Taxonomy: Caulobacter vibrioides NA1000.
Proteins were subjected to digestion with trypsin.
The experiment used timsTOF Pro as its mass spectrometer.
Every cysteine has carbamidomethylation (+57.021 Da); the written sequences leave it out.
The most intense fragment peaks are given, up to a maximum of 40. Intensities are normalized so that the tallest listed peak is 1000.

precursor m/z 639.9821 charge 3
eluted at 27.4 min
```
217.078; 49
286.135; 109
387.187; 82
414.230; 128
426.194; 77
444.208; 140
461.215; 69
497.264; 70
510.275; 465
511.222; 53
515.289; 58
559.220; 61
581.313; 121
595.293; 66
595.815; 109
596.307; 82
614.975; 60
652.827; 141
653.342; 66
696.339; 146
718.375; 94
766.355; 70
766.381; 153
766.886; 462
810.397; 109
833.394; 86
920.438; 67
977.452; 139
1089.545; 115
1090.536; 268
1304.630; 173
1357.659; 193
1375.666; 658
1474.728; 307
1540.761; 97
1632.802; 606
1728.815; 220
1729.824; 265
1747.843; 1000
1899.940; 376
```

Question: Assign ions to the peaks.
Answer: 1747.843 [y17]; 1375.666 [y13]; 1632.802 [y16]; 510.275 [y4]; 1474.728 [y14]; 1090.536 [y10]; 1729.824 [y17-18]; 1357.659 [y13-18]; 1304.630 [y12]; 766.381 [y15^2]; 444.208 [b5]; 977.452 [y9]; 581.313 [y5]; 810.397 [b9-18]; 286.135 [b3]; 718.375 [y6]; 833.394 [y7]; 387.187 [b4]; 596.307 [b7-18]; 426.194 [b5-18]; 920.438 [y8]

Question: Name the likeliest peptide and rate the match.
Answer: GIDTGVADVIGSDHAPHTR
Confidence in the match: 0.99

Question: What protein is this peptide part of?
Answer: Dihydroorotase (CCNA_00392, A0A0H3C5S1), residues 293 to 311.

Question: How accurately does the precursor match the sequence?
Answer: The theoretical value, m/z 639.9853, yields a relative error of -5.0 ppm.

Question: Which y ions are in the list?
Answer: y4, y5, y6, y7, y8, y9, y10, y12, y13, y14, y15, y16 and y17.